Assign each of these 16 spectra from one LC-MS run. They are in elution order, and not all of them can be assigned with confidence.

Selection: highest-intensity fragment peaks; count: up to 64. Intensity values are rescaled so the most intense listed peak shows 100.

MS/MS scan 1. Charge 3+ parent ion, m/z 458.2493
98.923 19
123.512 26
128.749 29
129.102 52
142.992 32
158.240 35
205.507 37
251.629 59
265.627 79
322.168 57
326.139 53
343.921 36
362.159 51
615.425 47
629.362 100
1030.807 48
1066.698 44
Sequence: HSHPALTPEQKK (prob. 85%)
Molecular formula: C60H97N19O18 | Theoretical neutral mass: 1371.7259 Da | Cleavages seen: 4 of 11 | Measured neutral mass: 1371.726 Da
Marked peaks:
mz,ion
129.10,y1-H2O
265.63,b5²⁺
322.17,b6²⁺
362.16,b3
629.36,y5

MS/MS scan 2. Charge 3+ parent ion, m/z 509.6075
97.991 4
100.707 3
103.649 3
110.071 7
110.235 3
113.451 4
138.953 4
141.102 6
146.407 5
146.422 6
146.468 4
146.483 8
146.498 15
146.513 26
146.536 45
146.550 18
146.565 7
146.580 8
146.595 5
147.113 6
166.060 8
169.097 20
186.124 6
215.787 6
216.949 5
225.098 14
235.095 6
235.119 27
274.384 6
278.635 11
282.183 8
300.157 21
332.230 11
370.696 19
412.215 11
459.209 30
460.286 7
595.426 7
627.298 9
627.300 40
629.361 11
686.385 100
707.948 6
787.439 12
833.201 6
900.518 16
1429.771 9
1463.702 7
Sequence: PHSHPALTPEQK(cam)K (prob. 85%) / PHSHPALTPEQKK(cam) (prob. 5%)
The site of the modification is ambiguous.
Molecular formula: C67H107N21O20 | Theoretical neutral mass: 1525.8001 Da | Cleavages seen: 10 of 12 | Measured neutral mass: 1525.801 Da
Marked peaks, assuming the first:
mz,ion
110.07,immonium H
141.10,internal-PA-CO
147.11,y1
169.10,internal-PA
225.10,internal-HS
235.12,b2
278.64,b5²⁺
282.18,internal-PAL
332.23,y2
370.70,b7²⁺
412.22,b8-H2O²⁺
459.21,b4
460.29,y3
627.30,b6
686.39,y5
787.44,y6
900.52,y7
1429.77,y12

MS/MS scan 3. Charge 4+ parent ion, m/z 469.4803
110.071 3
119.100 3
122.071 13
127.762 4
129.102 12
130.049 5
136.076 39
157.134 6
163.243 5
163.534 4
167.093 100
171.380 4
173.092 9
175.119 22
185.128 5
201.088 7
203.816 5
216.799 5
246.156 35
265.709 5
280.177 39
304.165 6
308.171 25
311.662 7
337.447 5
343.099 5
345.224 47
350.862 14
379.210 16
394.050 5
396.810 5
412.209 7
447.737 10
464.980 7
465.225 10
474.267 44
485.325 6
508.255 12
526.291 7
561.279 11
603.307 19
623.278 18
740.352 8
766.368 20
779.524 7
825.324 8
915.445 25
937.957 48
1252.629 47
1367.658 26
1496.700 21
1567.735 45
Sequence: (cam)-HIAEDSDRKYEEVAR (prob. 40%) / H(cam)IAEDSDRKYEEVAR (prob. 35%)
The site of the modification is ambiguous.
Measured neutral mass: 1873.892 Da
Marked peaks, assuming the first:
mz,ion
110.07,immonium H
136.08,immonium Y
157.13,internal-IA-CO
167.09,a1
173.09,internal-AE-CO
175.12,y1
185.13,internal-IA
201.09,internal-AE
246.16,y2
280.18,a2
308.17,b2
345.22,y3
350.86,y8³⁺
379.21,b3
447.74,y7²⁺
464.98,precursor-H2O⁴⁺
465.23,precursor-NH3⁴⁺
474.27,y4
508.26,b4
603.31,y5
623.28,b5
766.37,y6
937.96,precursor²⁺
1252.63,y10
1367.66,y11
1496.70,y12
1567.74,y13

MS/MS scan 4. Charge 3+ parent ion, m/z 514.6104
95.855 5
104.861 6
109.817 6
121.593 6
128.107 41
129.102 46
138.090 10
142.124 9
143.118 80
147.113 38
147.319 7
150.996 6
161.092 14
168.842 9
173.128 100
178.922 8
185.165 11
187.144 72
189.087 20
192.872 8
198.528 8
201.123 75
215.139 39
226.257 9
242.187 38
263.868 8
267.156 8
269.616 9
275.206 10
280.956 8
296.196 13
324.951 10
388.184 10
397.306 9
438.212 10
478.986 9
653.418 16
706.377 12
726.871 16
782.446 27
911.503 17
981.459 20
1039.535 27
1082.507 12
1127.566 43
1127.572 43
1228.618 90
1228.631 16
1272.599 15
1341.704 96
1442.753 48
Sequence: VTLTSEEEAH(cam)LKK (prob. 60%) / VTLTSEEEAHLK(cam)K (prob. 10%)
The site of the modification is ambiguous.
Measured neutral mass: 1540.809 Da
Marked peaks, assuming the first:
mz,ion
129.10,y1-H2O
147.11,y1
161.09,internal-TS-CO
173.13,a2
187.14,internal-TL-CO
189.09,internal-TS
201.12,b2
215.14,internal-TL
242.19,internal-LK
275.21,y2
296.20,b3-H2O
653.42,y5
782.45,y6
911.50,y7
1127.57,y9
1228.62,y10
1341.70,y11
1442.75,y12

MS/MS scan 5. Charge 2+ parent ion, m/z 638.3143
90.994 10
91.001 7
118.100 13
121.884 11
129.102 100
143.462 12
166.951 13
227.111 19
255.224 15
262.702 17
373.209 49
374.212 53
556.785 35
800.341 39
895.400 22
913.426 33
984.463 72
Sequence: YKAISEELDHA (prob. 99%)
Molecular formula: C56H86N14O20 | Theoretical neutral mass: 1274.6143 Da | Cleavages seen: 5 of 10 | Measured neutral mass: 1274.614 Da
Marked peaks:
mz,ion
227.11,y2
556.79,y10²⁺
800.34,y7
913.43,y8
984.46,y9

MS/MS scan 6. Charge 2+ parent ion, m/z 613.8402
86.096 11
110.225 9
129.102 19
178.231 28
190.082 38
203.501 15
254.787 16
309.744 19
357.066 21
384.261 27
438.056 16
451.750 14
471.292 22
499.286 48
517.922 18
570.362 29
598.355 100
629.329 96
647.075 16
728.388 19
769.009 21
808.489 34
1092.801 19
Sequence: VDKGVVPLAGTNG (prob. 85%)
Molecular formula: C53H91N15O18 | Theoretical neutral mass: 1225.6667 Da | Cleavages seen: 4 of 12 | Measured neutral mass: 1225.666 Da
Marked peaks:
mz,ion
86.10,immonium L/I
190.08,y2
384.26,internal-KGVV
471.29,a5
499.29,b5
570.36,a6
598.36,b6
629.33,y7
728.39,y8
808.49,b8

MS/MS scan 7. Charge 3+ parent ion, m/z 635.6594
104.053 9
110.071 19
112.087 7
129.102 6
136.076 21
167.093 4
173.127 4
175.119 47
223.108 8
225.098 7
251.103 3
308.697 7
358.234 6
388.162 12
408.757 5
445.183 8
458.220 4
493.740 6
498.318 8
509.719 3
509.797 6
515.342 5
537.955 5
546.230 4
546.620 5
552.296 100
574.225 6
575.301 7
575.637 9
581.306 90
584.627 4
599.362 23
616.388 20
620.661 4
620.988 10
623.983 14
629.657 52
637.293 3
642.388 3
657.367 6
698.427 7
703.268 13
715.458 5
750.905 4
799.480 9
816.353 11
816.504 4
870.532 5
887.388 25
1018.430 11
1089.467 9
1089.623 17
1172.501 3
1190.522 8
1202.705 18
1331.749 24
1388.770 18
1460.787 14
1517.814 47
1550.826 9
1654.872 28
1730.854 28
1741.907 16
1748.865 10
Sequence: YSH(cam)EEIAMATVTALRR (prob. 45%) / (cam)-YSHEEIAMATVTALRR (prob. 15%) / YSHE(cam)EIAMATVTALRR (prob. 10%)
The site of the modification is ambiguous.
Measured neutral mass: 1903.956 Da
Marked peaks, assuming the first:
mz,ion
104.05,immonium M
110.07,immonium H
112.09,immonium R-NH3
136.08,immonium Y
175.12,y1
223.11,a2
251.10,b2
308.70,y5²⁺
358.23,y6²⁺
408.76,y7²⁺
445.18,b3
498.32,y4-NH3
509.72,b8²⁺
509.80,y9²⁺
515.34,y4
546.23,a4
552.30,y14³⁺
574.23,b4
581.31,y15³⁺
599.36,y5-NH3
616.39,y5
629.66,precursor-H2O³⁺
657.37,y12-H2O²⁺
698.43,y6-NH3
703.27,b5
715.46,y6
799.48,y7-NH3
816.35,b6
816.50,y7
887.39,b7
1018.43,b8
1089.47,b9
1089.62,y10
1172.50,b10-H2O
1190.52,b10
1202.71,y11
1331.75,y12
1460.79,y13
1654.87,y14
1730.85,b15
1741.91,y15

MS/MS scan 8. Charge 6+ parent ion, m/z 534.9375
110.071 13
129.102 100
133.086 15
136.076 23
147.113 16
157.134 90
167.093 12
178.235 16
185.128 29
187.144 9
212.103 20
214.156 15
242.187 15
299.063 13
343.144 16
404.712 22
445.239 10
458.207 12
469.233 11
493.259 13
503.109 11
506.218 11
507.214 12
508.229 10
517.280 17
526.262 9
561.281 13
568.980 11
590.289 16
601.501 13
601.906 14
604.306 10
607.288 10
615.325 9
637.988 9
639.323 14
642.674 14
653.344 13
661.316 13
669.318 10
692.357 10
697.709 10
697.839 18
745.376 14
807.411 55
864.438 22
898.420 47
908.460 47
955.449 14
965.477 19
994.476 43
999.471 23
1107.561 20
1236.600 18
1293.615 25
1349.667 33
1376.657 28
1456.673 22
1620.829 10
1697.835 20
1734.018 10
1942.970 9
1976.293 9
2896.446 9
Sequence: ALSDHH(cam)IYLEGTLLKPNM(ox)VTPGHAC(cam)TQK (prob. 20%) / ALSDH(cam)HIYLEGTLLKPNM(ox)VTPGHAC(cam)TQK (prob. 15%)
The site of the modification is ambiguous.
Measured neutral mass: 3203.581 Da
Marked peaks, assuming the first:
mz,ion
110.07,immonium H
129.10,y1-H2O
136.08,immonium Y
147.11,y1
157.13,a2
185.13,b2
458.21,internal-PNM(ox)V
604.31,y16³⁺
607.29,y5
637.99,y17³⁺
697.84,b12²⁺
745.38,b13-H2O²⁺
898.42,y8
994.48,b8
999.47,y9
1107.56,b9
1236.60,b10
1293.62,b11
1376.66,b12-H2O
1456.67,y13
1620.83,b14
1697.84,y15
1942.97,b17-NH3

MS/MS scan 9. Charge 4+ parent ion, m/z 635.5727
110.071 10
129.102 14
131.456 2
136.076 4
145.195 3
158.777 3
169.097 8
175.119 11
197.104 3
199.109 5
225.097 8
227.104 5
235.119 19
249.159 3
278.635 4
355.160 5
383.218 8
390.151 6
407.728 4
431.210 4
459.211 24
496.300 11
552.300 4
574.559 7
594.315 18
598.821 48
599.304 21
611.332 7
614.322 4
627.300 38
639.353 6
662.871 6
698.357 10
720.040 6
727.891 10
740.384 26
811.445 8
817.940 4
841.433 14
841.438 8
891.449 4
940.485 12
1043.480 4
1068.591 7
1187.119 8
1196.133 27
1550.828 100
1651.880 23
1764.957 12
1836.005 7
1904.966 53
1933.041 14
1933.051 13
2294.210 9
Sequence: M(ox)PHSHPALTPEQKKELSDIAHR with an M+1 precursor (prob. 65%) / MP(ox)HSHPALTPEQKKELSDIAHR with an M+1 precursor (prob. 5%) / MPHSH(ox)PALTPEQKKELSDIAHR with an M+1 precursor (prob. 5%) / MPH(ox)SHPALTPEQKKELSDIAHR with an M+1 precursor (prob. 5%)
The site of the modification is ambiguous.
Measured neutral mass: 2538.262 Da (M+1 peak)
Marked peaks, assuming the first:
mz,ion
110.07,immonium H
169.10,internal-PA
175.12,y1
197.10,internal-HS-CO
199.11,internal-TP
225.10,internal-HS
227.10,internal-PE
235.12,internal-PH
355.16,internal-PEQ
383.22,y3
459.21,internal-PHSH
496.30,y4
611.33,y5
614.32,b16³⁺
627.30,internal-PHSHPA
662.87,y11²⁺
698.36,y6
811.45,y7
817.94,y14-NH3²⁺
940.49,y8
1068.59,y9
1187.12,y21-H2O²⁺
1196.13,y21²⁺
1550.83,y13
1651.88,y14
1764.96,y15
1836.01,y16
1933.05,y17
2294.21,y20

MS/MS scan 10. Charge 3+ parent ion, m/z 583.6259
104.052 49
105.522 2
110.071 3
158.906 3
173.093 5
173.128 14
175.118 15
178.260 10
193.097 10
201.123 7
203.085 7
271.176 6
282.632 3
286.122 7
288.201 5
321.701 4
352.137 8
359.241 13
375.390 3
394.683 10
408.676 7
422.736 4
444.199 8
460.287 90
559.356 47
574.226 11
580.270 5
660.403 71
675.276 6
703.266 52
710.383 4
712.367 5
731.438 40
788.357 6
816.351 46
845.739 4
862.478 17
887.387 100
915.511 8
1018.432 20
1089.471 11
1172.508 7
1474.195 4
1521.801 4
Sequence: YSH(cam)EEIAMATVTALR (prob. 35%) / YSHE(cam)EIAMATVTALR (prob. 15%) / (cam)-YSHEEIAMATVTALR (prob. 15%)
The site of the modification is ambiguous.
Measured neutral mass: 1747.856 Da
Marked peaks, assuming the first:
mz,ion
104.05,immonium M
110.07,immonium H
173.09,internal-AT
173.13,internal-TV-CO
175.12,y1
201.12,internal-TV
203.09,internal-AM
271.18,y2-NH3
288.20,y2
321.70,y6-H2O²⁺
352.14,b5²⁺
359.24,y3
408.68,b6²⁺
422.74,y8-H2O²⁺
444.20,b7²⁺
460.29,y4
559.36,y5
574.23,b4
660.40,y6
675.28,a5
703.27,b5
731.44,y7
788.36,a6
816.35,b6
862.48,y8
887.39,b7
915.51,y9-H2O
1018.43,b8
1089.47,b9
1172.51,b10-H2O

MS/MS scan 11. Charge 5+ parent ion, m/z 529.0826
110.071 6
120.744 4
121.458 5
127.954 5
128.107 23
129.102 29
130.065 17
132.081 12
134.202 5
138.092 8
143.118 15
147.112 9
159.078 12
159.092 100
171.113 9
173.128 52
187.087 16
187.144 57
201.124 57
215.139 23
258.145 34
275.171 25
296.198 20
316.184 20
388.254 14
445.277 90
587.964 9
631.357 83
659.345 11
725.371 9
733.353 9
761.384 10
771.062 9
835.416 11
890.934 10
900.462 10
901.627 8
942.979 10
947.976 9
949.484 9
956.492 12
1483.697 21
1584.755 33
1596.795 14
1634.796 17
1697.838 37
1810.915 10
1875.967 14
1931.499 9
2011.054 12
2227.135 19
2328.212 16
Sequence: unassigned
Measured neutral mass: 2640.377 Da

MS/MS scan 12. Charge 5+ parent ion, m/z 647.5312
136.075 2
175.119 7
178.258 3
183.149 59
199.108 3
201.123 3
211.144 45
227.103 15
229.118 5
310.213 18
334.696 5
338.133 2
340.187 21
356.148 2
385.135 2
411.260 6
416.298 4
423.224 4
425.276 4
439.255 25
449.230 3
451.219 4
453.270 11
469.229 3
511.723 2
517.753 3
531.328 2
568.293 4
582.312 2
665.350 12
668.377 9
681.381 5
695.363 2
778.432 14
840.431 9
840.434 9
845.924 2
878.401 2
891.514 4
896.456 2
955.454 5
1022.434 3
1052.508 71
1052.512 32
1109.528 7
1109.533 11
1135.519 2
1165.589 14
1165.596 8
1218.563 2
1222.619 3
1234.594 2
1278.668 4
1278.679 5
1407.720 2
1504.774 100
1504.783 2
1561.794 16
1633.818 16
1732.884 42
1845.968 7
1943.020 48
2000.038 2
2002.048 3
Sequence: not identified
Measured neutral mass: 3232.620 Da

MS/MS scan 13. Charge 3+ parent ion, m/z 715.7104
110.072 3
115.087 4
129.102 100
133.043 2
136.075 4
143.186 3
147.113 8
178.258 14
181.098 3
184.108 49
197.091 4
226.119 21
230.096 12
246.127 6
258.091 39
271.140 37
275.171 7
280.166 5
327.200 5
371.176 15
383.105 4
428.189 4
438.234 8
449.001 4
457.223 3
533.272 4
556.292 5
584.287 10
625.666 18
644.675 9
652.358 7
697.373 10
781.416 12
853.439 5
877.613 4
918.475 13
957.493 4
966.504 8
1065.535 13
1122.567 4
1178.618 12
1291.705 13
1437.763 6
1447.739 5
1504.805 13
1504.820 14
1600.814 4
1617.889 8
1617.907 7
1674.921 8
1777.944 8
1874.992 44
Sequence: unassigned
Measured neutral mass: 2144.109 Da

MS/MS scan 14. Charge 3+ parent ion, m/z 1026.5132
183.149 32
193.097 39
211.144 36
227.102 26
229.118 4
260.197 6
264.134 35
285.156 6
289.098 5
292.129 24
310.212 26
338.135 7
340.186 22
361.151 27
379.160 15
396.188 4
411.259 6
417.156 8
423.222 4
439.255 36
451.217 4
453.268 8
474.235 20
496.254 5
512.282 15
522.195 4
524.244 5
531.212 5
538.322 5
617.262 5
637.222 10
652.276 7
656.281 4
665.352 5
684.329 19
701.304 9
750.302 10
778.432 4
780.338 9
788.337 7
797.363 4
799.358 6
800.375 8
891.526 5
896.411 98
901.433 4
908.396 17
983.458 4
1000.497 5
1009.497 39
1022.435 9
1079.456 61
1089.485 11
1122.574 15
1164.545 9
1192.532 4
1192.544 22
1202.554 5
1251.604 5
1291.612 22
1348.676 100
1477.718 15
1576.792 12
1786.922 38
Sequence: (cam)-YASIC(cam)QQNGIVPIVEPEILPDGDHDLK (prob. 75%)
Measured neutral mass: 3076.518 Da
Marked peaks:
mz,ion
183.15,internal-PI-CO
193.10,a1
211.14,internal-PI
227.10,internal-EP
229.12,internal-VE
260.20,y2
264.13,a2
285.16,internal-NGI
289.10,internal-C(cam)Q
292.13,b2
310.21,internal-IVP
340.19,internal-PEI
361.15,b3-H2O
379.16,b3
417.16,internal-C(cam)QQ
439.26,internal-PIVE
453.27,internal-PEIL
474.24,b4-H2O
512.28,y4
522.20,internal-PDGDH
637.22,internal-PDGDHD
652.28,b5
665.35,internal-PIVEPE
684.33,y6
780.34,b6
799.36,y7
896.41,y8
908.40,b7
1009.50,y9
1022.44,b8
1079.46,b9
1122.57,y10
1164.55,a10
1192.54,b10
1291.61,b11
1348.68,y12
1477.72,y13
1576.79,y14
1786.92,y16

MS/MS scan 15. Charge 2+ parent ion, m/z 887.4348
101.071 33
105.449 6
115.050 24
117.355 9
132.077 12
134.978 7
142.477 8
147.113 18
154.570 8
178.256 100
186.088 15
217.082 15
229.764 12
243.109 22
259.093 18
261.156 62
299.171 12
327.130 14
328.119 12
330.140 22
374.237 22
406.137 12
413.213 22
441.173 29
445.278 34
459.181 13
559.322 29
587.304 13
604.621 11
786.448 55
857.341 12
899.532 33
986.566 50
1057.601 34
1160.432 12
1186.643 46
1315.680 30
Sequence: GGQSEEEASINLNAINK (prob. 99%)
Molecular formula: C72H120N22O30 | Theoretical neutral mass: 1772.8541 Da | Cleavages seen: 14 of 16 | Measured neutral mass: 1772.855 Da
Marked peaks:
mz,ion
101.07,immonium Q
115.05,b2
147.11,y1
186.09,internal-GQ
217.08,internal-SE
243.11,b3
259.09,internal-EE
261.16,y2
299.17,internal-LNA
330.14,b4
374.24,y3
413.21,internal-NLNA
441.17,b5-H2O
445.28,y4
459.18,b5
559.32,y5
786.45,y7
899.53,y8
986.57,y9
1057.60,y10
1186.64,y11
1315.68,y12

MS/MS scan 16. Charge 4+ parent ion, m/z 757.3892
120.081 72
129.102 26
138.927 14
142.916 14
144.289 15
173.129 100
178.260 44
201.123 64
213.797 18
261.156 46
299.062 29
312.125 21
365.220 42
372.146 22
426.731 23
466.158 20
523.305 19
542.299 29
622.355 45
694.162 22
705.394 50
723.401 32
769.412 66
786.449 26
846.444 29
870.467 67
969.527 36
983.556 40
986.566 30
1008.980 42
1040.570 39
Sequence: unassigned
Measured neutral mass: 3025.528 Da

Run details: Conditions of this sample: material: aldolase protein. The protease used was trypsin. Note that fragmentation was by HCD.